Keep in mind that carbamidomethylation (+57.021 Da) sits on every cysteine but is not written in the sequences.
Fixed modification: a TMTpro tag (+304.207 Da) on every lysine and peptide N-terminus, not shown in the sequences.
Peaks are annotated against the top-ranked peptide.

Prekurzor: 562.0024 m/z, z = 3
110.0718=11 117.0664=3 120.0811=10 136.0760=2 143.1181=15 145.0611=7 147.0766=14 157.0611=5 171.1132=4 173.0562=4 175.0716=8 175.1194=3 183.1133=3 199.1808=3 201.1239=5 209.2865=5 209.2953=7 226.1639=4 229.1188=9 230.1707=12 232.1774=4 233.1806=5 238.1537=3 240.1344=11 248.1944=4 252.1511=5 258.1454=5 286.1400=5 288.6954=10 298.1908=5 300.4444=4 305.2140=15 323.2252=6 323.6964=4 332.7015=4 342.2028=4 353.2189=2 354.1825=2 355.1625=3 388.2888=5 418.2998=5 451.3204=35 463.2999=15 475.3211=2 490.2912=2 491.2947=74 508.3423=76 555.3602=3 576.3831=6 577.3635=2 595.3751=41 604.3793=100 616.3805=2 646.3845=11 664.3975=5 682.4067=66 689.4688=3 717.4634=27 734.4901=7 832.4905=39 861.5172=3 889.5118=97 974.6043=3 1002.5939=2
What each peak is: b2 = 604.3793; b5 = 889.5118; y2 = 508.3423; b1 = 491.2947; y4 = 682.4067; y3 = 595.3751; b4 = 832.4905; y1 = 451.3204; b3 = 717.4634; a1 = 463.2999; internal GI-CO = 143.1181; intact tag = 305.2140; internal SS-CO = 147.0766; internal GIS-H2O = 240.1344; internal LD = 229.1188; internal SS = 175.0716; internal SG = 145.0611; a2 = 576.3831; internal LDG = 286.1400; internal GIS = 258.1454; internal SS-H2O = 157.0611; internal IS = 201.1239; y4-H2O = 664.3975; y3^2 = 298.1908; internal DG = 173.0562; y1^2 = 226.1639; y4-H2O^2 = 332.7015; internal LLD = 342.2028; internal GI = 171.1132; a3 = 689.4688; a5 = 861.5172; internal SG-CO = 117.0664; internal IS-H2O = 183.1133; a6 = 974.6043; y3-H2O = 577.3635; b6 = 1002.5939
Sequence: WLLDGISSGK, probability 99%
Monoisotopic mass: 1682.9853 Da
Precursor error: +0.1 ppm
Bond coverage: 9 of 9
Source protein: Palmdelphin (PALMD, Q9NP74)
Organism: Homo sapiens
Observed mass: 1682.985 Da
Residues the ladder does not order: none

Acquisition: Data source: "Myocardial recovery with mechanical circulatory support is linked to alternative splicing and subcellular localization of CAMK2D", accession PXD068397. Organism of origin: Homo sapiens. Digestion protease: trypsin. Instrument = Q Exactive HF-X. Fragment peaks have been charge-reduced to 1+ wherever their charge could be determined.